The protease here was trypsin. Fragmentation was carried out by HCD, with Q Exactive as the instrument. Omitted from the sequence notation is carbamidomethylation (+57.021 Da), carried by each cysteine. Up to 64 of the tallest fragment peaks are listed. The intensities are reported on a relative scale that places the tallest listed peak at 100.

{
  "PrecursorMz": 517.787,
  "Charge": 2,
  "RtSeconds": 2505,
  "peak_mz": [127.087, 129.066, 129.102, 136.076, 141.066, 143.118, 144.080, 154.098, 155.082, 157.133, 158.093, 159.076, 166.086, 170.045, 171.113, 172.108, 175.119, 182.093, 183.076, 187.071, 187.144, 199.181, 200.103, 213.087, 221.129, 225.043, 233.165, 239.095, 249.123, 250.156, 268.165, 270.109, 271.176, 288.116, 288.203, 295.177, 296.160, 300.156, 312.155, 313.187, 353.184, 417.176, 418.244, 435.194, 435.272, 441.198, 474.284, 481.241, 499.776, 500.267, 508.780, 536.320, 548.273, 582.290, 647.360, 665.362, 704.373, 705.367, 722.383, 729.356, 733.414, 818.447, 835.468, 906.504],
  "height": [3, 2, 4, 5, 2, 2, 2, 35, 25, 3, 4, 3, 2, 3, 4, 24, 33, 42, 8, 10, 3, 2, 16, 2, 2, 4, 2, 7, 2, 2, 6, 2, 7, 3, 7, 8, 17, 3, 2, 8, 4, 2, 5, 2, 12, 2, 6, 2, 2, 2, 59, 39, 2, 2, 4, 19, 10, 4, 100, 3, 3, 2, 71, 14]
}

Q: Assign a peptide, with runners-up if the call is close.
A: QALGETFIR
Confidence in the match: 99%

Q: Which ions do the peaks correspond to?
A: 175.119 (y1 +R), 288.203 (y2 +I), 435.272 (y3 +F), 536.320 (y4 +T), 665.362 (y5 +E), 722.383 (y6 +G), 835.468 (y7 +L), 906.504 (y8 +A), 200.103 (b2 +QA), 313.187 (b3 +L), 158.093 (y1-NH3), 271.176 (y2-NH3), 704.373 (y6-H2O), 818.447 (y7-NH3), 182.093 (b2-H2O), 183.076 (b2-NH3), 295.177 (b3-H2O), 296.160 (b3-NH3), 353.184 (b4-NH3), 481.241 (b5-H2O), 582.290 (b6-H2O), 729.356 (b7-H2O), 172.108 (a2), 508.780 (precursor-H2O(2+)), 143.118 (internal LG-CO), 159.076 (internal GE-CO), 171.113 (internal LG), 187.071 (internal GE), 221.129 (internal TF-CO), 249.123 (internal TF), 300.156 (internal LGE)

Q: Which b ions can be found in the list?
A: b2 and b3.

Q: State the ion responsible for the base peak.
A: You are looking at y6 at m/z 722.383, which corresponds to the last 6 residues (GETFIR), charge 1+.